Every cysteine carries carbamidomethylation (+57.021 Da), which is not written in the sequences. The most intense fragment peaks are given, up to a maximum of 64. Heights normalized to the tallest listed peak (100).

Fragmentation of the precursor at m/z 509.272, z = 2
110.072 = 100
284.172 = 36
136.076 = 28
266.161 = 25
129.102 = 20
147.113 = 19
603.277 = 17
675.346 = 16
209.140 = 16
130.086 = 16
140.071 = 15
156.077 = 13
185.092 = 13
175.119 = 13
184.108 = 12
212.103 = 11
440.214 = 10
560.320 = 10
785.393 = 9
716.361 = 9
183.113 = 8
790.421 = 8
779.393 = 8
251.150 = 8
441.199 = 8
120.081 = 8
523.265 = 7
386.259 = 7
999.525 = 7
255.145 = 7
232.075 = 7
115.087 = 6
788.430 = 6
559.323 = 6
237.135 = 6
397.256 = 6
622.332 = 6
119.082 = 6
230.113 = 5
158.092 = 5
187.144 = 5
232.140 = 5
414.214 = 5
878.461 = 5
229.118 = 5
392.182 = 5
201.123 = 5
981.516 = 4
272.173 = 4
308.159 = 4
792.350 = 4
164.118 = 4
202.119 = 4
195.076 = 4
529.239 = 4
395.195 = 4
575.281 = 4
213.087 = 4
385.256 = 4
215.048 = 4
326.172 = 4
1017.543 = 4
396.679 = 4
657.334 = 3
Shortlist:
1) QTLDYIHK (confidence 99%)
Modifications: none
Chemical formula: C46H72N12O14
Calculated mass: 1016.5291 Da
Matched intensity: 61%
Bond coverage: 6 of 7
Measured neutral mass: 1016.529 Da
Order taken from the database: Q1-T2
Marked peaks: {"110.07": "Imm-H", "129.10": "y1-H2O", "130.09": "y1-NH3", "136.08": "Imm-Y", "147.11": "y1", "201.12": "int LD-CO", "202.12": "a2", "212.10": "b2-H2O", "213.09": "b2-NH3", "229.12": "int LD", "230.11": "b2", "251.15": "int IH", "266.16": "y2-H2O", "284.17": "y2", "326.17": "b3-NH3", "392.18": "int LDY", "397.26": "y3", "414.21": "int YIH", "440.21": "b4-H2O", "441.20": "b4-NH3", "529.24": "int DYIH", "560.32": "y4", "603.28": "b5-H2O", "657.33": "y5-H2O", "675.35": "y5", "716.36": "b6-H2O", "788.43": "y6", "1017.54": "prec"}

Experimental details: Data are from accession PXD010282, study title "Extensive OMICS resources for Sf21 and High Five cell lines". Species in the dataset: Spodoptera frugiperda and Trichoplusia ni. Sample conditions: strain: Sf21; material: cells; extract: tryptic peptides, high pH reversed-phase prefractionated; method: MaxQuant Andromeda peak list, HCD FTMS. Peptides were generated by digestion with trypsin. These are deconvoluted peaks, so an ion of higher charge, the precursor included, can appear at its 1+ m/z.